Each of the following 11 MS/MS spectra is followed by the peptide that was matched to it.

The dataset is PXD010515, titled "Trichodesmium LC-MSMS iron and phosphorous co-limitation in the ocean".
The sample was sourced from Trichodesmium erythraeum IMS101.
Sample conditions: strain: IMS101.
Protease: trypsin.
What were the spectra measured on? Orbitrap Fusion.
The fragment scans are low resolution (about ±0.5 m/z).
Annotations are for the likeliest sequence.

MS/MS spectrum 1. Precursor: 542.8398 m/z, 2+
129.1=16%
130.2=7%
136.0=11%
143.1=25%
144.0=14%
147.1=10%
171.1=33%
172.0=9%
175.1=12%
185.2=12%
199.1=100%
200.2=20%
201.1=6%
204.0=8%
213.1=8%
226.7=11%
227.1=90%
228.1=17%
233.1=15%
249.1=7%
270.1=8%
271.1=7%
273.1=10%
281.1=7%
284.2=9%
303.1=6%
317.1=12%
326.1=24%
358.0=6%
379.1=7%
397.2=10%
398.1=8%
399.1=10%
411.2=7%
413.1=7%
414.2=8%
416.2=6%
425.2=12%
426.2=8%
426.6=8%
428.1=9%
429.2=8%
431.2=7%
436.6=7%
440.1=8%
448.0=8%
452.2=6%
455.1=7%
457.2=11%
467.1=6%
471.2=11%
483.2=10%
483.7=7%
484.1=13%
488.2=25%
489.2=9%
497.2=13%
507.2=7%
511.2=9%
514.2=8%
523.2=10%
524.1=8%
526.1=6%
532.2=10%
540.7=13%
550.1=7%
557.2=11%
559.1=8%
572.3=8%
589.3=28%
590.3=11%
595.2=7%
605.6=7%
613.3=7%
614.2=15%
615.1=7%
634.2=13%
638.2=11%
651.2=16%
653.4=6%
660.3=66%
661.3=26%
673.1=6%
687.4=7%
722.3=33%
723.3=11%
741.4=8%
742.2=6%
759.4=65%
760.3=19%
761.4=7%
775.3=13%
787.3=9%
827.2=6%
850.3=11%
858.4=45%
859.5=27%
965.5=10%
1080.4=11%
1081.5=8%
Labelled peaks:
129.1 → y1-18
147.1 → y1
199.1 → a2
204.0 → y2
227.1 → b2
317.1 → y3
326.1 → b3
397.2 → a4
413.1 → y4-18
414.2 → y4-17
425.2 → b4
431.2 → y4
471.2 → y5-17
488.2 → y5
489.2 → y5 M+1
572.3 → y6-17
589.3 → y6
590.3 → y6 M+1
660.3 → y7
661.3 → y7 M+1
741.4 → y8-18
759.4 → y8
760.3 → y8 M+1
858.4 → y9
859.5 → y9 M+1
Interpretation: LLVVATGNLGK, high, 99%
Share of listed intensity explained: 46%
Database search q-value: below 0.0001
Order not fixed by the main ion series: none

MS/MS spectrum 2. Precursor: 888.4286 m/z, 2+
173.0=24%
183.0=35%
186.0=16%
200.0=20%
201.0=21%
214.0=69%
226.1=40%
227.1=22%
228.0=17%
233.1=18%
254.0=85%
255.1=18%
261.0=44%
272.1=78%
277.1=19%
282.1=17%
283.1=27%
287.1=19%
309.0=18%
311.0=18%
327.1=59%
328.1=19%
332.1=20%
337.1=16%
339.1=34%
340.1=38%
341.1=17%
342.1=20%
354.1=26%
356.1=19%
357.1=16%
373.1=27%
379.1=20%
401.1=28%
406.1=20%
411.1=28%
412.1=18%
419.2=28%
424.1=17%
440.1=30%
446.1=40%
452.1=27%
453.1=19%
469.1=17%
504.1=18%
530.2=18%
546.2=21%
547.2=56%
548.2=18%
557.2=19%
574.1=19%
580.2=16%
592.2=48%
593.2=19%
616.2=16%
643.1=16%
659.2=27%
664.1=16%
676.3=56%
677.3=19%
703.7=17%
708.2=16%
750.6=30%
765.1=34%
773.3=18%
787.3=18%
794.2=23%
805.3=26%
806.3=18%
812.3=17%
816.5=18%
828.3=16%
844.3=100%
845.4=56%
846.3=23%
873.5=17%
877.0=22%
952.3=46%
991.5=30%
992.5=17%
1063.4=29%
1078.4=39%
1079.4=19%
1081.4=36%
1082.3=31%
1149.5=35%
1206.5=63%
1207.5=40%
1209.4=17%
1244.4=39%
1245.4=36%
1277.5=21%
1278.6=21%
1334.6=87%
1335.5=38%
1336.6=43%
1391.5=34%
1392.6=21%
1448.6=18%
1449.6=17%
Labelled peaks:
173.0 → a2
183.0 → b2-18
201.0 → b2
254.0 → b3-18
261.0 → y2
272.1 → b3
446.1 → y4
547.2 → y5
548.2 → y5 M+1
659.2 → y6-17
676.3 → y6
787.3 → y7-18
805.3 → y7
952.3 → y8
1063.4 → y9-18
1081.4 → y9
1082.3 → y9 M+1
1244.4 → y10
1245.4 → y10 M+1
1391.5 → y11
1392.6 → y11 M+1
Interpretation: ISALFYEFEETGQNK, high, 99%
Share of listed intensity explained: 28%
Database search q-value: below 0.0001
Order not fixed by the main ion series: I1-S2, G12-Q13, N14-K15

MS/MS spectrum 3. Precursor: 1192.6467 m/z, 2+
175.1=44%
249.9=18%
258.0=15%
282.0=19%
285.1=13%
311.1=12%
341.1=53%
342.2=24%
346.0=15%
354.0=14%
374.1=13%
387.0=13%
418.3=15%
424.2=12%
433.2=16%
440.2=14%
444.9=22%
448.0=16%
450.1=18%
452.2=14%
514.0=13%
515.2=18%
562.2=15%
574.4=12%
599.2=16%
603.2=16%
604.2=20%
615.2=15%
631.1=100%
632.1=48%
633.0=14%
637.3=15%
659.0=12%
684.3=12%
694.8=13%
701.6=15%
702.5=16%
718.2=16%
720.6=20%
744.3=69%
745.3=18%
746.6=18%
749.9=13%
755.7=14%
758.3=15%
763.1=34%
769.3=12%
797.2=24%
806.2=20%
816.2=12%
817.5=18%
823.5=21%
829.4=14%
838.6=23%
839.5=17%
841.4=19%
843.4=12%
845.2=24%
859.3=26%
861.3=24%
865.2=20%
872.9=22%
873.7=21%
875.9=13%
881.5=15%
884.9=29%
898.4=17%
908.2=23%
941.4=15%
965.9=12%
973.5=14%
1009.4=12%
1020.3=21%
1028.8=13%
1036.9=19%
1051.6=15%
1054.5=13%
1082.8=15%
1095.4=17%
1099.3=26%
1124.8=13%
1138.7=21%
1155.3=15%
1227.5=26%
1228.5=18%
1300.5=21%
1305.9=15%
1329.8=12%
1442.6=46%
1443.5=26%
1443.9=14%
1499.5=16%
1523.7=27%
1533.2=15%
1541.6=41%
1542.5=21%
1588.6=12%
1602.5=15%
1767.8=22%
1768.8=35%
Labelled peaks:
175.1 → y1
433.2 → y4
440.2 → b5
562.2 → y5
769.3 → a8
797.2 → b8
845.2 → y8
973.5 → y9
1300.5 → y12
Interpretation: VGLLGLPM[Oxidation]ASELTLQAVLENGSR, fairly high, 90%
Share of listed intensity explained: 9%
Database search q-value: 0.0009
Order not fixed by the main ion series: V1-G5, L6-M8, A9-E11, L12-L14, A16-L18, N20-S22

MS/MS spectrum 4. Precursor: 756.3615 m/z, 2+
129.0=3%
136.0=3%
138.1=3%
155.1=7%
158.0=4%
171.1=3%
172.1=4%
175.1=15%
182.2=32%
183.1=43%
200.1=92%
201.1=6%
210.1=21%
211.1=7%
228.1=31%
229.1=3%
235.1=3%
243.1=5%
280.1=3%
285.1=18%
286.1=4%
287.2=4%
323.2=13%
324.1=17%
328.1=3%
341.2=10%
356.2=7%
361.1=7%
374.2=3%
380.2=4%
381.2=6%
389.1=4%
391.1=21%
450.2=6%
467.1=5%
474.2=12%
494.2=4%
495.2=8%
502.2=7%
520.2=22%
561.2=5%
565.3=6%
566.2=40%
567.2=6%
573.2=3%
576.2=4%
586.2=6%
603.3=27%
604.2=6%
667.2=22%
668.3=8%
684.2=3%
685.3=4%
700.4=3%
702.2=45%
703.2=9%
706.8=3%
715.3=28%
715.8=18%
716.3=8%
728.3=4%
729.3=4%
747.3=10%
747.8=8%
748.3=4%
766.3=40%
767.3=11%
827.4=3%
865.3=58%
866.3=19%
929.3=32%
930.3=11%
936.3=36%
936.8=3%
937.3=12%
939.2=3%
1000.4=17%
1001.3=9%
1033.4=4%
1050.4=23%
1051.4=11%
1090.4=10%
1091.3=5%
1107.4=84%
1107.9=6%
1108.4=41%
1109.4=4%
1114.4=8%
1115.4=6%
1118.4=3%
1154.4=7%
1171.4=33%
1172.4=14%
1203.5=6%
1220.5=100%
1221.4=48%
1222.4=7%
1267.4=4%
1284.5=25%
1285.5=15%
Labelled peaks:
136.0 → imm(Y)
158.0 → y1-17
175.1 → y1
200.1 → a2
210.1 → b2-18
228.1 → b2
323.2 → b3-18
324.1 → b3-17
341.2 → b3
374.2 → y3-17
380.2 → b4-18
381.2 → b4-17
391.1 → y3
494.2 → b5-18
495.2 → b5-17
502.2 → y4-18
520.2 → y4
565.3 → b6-18
566.2 → b6-17
567.2 → b6-17 M+1
586.2 → y10^2
667.2 → y5
668.3 → y5 M+1
728.3 → b7-18
747.3 → precursor-18^2
766.3 → y6
767.3 → y6 M+1
827.4 → b8-18
929.3 → y7
930.3 → y7 M+1
1000.4 → y8
1001.3 → y8 M+1
1114.4 → y9
1115.4 → y9 M+1
1154.4 → y10-17
1171.4 → y10
1172.4 → y10 M+1
1267.4 → y11-17
1284.5 → y11
1285.5 → y11 M+1
Interpretation: QVLGNAYVM[Oxidation]ESER, high, 99%
Share of listed intensity explained: 42%
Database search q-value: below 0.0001
Order not fixed by the main ion series: Q1-V2, S11-E12

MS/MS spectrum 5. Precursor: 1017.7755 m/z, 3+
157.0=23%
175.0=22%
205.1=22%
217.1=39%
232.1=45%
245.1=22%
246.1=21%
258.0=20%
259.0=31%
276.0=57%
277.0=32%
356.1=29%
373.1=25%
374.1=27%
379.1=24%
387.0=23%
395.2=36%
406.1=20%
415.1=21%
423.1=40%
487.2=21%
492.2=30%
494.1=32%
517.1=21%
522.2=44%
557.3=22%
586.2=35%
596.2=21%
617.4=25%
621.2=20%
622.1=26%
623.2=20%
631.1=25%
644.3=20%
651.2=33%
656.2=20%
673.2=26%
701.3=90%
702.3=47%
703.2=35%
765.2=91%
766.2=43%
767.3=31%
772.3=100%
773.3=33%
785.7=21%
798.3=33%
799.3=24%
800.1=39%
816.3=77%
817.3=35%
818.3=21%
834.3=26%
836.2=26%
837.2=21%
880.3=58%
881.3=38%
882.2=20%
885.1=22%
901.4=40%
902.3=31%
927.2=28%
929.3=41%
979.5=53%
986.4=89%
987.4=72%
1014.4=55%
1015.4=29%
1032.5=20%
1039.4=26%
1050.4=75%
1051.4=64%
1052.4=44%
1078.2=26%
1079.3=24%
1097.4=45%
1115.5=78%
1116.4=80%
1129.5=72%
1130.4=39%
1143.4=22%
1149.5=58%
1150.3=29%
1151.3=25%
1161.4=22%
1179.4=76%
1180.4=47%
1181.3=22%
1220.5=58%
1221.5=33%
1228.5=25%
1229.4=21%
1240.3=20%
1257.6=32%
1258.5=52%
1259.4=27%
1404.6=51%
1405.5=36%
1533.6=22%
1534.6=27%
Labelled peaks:
157.0 → y1-18
175.0 → y1
205.1 → b2
232.1 → y2
258.0 → b3-18
276.0 → b3
379.1 → y3
423.1 → b4
492.2 → y4
522.2 → b5
621.2 → y5
651.2 → b6
765.2 → y7
766.2 → y7 M+1
798.3 → b7
880.3 → y8
881.3 → y8 M+1
927.2 → b8
1014.4 → b9
1015.4 → b9 M+1
1032.5 → y10-18
1050.4 → y10
1143.4 → b10
1161.4 → y11-18
1179.4 → y11
1180.4 → y11 M+1
1240.3 → b11-18
1258.5 → b11
1259.4 → b11 M+1
Interpretation: GFAFVEM[Oxidation]ESEDEETAAIEGLDGSELM[Oxidation]GR, high, 99%
Share of listed intensity explained: 30%
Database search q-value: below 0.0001
Order not fixed by the main ion series: G1-F2, E12-I17, G19-L20, G22-S23

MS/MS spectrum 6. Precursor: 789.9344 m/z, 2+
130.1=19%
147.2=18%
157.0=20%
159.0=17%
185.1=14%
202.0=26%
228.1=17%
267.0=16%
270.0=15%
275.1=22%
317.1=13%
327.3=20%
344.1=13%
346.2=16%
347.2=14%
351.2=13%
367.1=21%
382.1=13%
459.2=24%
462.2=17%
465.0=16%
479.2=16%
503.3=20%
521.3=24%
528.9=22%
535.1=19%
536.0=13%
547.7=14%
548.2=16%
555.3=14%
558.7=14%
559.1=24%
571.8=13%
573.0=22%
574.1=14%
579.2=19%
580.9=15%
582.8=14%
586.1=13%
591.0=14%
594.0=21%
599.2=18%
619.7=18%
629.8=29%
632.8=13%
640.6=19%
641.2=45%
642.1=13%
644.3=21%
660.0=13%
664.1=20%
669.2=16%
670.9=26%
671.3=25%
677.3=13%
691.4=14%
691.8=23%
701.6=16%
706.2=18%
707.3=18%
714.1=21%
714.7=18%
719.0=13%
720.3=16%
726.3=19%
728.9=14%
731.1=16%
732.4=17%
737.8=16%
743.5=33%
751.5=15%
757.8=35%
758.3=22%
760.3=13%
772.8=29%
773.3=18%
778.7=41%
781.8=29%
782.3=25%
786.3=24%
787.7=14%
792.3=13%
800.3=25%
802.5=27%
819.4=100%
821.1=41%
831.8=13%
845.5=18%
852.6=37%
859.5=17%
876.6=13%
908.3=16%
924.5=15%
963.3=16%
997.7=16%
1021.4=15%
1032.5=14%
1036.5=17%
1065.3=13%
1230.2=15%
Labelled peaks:
147.2 → y1
185.1 → b2-17
202.0 → b2
275.1 → y3
346.2 → y4
459.2 → y5
462.2 → y9^2
632.8 → y12^2
671.3 → y7
786.3 → y8
908.3 → b8
1021.4 → b9
1036.5 → y10
Interpretation: NSLNNLHDLVIAGAK, fairly high, 90%
Share of listed intensity explained: 12%
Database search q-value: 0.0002
Order not fixed by the main ion series: N1-S2, G13-A14

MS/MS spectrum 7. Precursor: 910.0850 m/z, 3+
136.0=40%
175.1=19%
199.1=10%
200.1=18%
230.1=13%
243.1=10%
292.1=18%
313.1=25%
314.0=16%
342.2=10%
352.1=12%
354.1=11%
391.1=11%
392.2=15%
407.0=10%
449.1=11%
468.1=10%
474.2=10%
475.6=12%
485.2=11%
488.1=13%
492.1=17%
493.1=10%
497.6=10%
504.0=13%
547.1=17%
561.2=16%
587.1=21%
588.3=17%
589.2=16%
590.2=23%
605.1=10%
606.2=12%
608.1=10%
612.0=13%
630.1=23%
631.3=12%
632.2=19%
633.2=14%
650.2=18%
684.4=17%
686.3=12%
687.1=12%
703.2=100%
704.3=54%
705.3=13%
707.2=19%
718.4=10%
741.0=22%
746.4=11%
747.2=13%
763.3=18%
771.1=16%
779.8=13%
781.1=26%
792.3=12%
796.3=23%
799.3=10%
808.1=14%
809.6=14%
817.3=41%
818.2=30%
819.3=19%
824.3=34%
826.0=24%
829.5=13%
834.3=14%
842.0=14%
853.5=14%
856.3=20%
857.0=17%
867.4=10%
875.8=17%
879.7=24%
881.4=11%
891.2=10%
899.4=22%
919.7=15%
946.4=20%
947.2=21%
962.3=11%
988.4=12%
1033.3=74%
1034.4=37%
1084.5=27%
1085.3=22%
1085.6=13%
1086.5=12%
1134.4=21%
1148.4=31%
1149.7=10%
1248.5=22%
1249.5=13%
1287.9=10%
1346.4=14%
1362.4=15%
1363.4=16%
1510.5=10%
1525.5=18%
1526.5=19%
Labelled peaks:
136.0 → imm(Y)
175.1 → y1
391.1 → y3
492.1 → y4
561.2 → b5-18
606.2 → y5
632.2 → b6-18
650.2 → b6
686.3 → y6-17
703.2 → y6
704.3 → y6 M+1
741.0 → b13^2
763.3 → b7 or y13^2
799.3 → y7-18
817.3 → y7
834.3 → b8
946.4 → y8
962.3 → b9
1033.3 → y9
1034.4 → y9 M+1
1134.4 → y10
1248.5 → y11
1249.5 → y11 M+1
1362.4 → y12
1363.4 → y12 M+1
1525.5 → y13
1526.5 → y13 M+1
Interpretation: ADYQTAIAQIQYNNTSENPNTTDR, high, 99%
Share of listed intensity explained: 38%
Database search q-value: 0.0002
Order not fixed by the main ion series: A1-A6, I7-A8, I10-Q11, T22-D23

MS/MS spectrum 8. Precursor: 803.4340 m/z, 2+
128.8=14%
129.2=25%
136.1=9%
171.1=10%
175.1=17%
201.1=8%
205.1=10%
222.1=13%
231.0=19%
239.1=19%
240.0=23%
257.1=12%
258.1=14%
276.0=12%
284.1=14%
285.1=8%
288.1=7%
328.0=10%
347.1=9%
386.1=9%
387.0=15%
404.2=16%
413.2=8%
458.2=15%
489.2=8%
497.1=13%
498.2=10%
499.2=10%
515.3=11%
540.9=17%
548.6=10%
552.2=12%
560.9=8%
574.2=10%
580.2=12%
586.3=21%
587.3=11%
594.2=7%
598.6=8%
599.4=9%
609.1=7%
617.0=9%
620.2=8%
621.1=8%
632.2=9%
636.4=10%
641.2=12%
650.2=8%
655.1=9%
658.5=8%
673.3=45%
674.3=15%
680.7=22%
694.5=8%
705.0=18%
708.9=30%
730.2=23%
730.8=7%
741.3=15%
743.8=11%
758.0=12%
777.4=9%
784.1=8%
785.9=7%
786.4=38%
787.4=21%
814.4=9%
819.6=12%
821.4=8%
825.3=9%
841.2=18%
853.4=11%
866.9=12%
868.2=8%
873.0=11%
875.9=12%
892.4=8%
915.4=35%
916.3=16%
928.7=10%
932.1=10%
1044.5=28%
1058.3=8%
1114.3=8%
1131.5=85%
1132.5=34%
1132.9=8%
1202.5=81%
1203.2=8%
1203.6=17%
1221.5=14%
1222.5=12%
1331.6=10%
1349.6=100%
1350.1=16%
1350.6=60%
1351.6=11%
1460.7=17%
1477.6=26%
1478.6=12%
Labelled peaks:
175.1 → y1
239.1 → b2-18
240.0 → b2-17
257.1 → b2
288.1 → y2
386.1 → b3-18
404.2 → b3
458.2 → b4-17
515.3 → y4
586.3 → y5
587.3 → y5 M+1
673.3 → y6
674.3 → y6 M+1
786.4 → y7
787.4 → y7 M+1
915.4 → y8
916.3 → y8 M+1
1044.5 → y9
1131.5 → y10
1132.5 → y10 M+1
1202.5 → y11
1331.6 → y12-18
1349.6 → y12
1460.7 → y13-17
1477.6 → y13
1478.6 → y13 M+1
Interpretation: KQFASEEISAQVLR, high, 99%
Share of listed intensity explained: 45%
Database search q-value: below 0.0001
Order not fixed by the main ion series: Q11-V12

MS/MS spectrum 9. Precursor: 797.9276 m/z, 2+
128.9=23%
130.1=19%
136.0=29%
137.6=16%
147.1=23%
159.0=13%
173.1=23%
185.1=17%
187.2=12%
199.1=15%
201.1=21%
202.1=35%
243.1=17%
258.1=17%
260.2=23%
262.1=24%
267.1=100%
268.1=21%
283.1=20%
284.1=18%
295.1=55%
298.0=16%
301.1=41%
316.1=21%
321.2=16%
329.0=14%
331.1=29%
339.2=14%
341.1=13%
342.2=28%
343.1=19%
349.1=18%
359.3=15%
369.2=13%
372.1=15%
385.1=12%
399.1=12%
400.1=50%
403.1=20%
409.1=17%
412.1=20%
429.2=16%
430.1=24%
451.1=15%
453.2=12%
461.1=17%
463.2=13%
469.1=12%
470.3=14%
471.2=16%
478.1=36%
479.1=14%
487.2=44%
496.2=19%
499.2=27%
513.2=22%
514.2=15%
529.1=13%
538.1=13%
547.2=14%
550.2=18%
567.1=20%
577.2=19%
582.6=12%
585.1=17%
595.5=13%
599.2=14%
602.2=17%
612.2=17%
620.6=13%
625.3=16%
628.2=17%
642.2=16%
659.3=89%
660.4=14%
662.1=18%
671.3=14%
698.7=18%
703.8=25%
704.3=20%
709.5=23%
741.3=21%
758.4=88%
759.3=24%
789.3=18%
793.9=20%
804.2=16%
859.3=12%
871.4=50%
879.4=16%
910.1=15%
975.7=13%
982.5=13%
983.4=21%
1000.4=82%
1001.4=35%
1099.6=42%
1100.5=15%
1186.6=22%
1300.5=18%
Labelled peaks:
147.1 → y1
243.1 → y2-17
260.2 → y2
267.1 → a2
295.1 → b2
342.2 → y3-17
359.3 → y3
409.1 → b3
470.3 → y4-17
478.1 → b4-18
487.2 → y4
496.2 → b4
550.2 → y10^2
567.1 → a5
577.2 → b5-18
602.2 → y5
659.3 → y6
660.4 → y6 M+1
741.3 → y7-17
758.4 → y7
759.3 → y7 M+1
871.4 → y8
983.4 → y9-17
1000.4 → y9
1001.4 → y9 M+1
1099.6 → y10
1100.5 → y10 M+1
1186.6 → y11
1300.5 → y12
Interpretation: FFNSVEIVGDQVIK, high, 99%
Share of listed intensity explained: 43%
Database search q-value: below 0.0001
Order not fixed by the main ion series: none

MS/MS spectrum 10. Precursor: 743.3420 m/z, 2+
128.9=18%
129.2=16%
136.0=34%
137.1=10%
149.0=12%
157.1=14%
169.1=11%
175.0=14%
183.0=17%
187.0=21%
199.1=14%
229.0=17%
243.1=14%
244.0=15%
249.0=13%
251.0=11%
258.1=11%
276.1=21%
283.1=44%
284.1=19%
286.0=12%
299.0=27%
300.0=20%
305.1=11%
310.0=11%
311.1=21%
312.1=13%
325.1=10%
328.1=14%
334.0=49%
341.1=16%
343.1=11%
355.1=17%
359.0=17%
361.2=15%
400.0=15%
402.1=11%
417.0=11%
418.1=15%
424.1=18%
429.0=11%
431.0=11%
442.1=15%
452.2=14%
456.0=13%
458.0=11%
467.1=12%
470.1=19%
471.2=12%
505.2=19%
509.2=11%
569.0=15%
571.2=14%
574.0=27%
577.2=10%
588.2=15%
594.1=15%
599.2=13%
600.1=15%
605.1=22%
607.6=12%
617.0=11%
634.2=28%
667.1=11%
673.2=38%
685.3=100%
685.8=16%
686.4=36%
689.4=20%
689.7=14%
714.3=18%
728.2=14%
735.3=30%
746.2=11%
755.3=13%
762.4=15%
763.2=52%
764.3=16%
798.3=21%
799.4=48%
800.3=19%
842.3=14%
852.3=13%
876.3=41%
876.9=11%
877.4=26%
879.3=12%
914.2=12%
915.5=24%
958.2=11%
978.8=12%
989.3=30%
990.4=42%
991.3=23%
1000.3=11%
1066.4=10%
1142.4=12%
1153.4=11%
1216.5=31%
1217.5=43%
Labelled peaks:
136.0 → imm(Y)
169.1 → b2-18
187.0 → b2
258.1 → y2-18
276.1 → y2
334.0 → b3
505.2 → y4
634.2 → y5
746.2 → y6-17
763.2 → y6
764.3 → y6 M+1
852.3 → b7
876.3 → y7
989.3 → y8
Interpretation: GEFYIIEENDEK, high, 99%
Share of listed intensity explained: 19%
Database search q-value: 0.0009
Order not fixed by the main ion series: G1-E2, N9-D10, E11-K12

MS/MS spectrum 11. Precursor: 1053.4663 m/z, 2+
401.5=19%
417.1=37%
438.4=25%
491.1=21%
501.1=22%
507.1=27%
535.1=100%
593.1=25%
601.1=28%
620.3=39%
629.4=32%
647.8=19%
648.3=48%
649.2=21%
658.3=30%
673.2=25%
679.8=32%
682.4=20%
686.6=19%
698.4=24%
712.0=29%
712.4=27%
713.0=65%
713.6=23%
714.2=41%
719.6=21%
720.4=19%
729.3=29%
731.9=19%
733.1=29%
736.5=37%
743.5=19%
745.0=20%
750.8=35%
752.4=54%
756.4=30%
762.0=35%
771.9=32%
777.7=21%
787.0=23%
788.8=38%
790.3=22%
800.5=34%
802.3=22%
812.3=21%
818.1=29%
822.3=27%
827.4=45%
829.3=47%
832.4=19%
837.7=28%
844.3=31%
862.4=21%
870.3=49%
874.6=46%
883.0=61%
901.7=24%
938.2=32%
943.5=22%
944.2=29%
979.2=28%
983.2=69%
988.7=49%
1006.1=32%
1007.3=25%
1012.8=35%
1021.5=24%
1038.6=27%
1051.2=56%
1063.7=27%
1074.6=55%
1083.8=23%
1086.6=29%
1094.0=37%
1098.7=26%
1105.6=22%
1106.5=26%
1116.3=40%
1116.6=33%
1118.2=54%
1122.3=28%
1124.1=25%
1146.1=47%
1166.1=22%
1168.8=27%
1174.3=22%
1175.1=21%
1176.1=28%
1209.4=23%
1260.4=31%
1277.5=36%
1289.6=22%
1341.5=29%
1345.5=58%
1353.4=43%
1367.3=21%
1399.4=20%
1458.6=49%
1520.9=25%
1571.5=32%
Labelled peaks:
417.1 → y4
507.1 → a5
535.1 → b5
648.3 → b6
649.2 → b6 M+1
673.2 → y14^2
790.3 → a8
812.3 → y8-17
829.3 → y8
1116.3 → y11
1277.5 → b13
1345.5 → y14
1458.6 → y15
1571.5 → y16
Interpretation: [Gln->pyro-Glu]-QGNDHLLGGDGDDQLNGGQGR, fairly high, 90%
Share of listed intensity explained: 18%
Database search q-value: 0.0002
Order not fixed by the main ion series: Q1-H5, G8-D10, G11-D13, Q14-G17, G18-R21